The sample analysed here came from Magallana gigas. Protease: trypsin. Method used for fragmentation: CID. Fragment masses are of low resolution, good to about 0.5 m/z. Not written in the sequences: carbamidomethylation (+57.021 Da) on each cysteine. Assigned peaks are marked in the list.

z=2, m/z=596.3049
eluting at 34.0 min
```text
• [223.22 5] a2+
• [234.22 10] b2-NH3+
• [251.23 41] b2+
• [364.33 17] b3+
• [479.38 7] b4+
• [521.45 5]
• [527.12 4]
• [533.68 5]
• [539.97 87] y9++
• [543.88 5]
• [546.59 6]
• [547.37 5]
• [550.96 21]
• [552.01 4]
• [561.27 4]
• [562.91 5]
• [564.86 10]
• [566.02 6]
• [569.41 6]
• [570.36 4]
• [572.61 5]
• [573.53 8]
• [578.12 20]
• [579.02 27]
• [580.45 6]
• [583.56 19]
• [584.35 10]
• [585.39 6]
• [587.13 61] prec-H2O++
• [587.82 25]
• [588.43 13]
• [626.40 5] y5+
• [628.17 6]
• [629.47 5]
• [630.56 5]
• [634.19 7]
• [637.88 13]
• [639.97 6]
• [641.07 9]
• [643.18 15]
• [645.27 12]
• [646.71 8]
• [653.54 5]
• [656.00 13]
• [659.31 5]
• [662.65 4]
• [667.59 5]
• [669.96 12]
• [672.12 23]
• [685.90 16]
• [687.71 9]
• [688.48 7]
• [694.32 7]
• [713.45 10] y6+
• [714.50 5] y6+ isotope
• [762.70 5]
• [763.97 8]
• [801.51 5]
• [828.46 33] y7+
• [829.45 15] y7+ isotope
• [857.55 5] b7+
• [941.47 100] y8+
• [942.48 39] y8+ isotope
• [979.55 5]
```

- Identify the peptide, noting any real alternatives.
  IHLDSYQSTK
Conf.: 99%

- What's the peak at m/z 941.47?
  The peak at m/z 941.47 is the ion y8+, which here means the last 8 residues (LDSYQSTK), charge 1+.

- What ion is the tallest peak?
  What appears at m/z 941.47 is y8+, namely the last 8 residues (LDSYQSTK), charge 1+.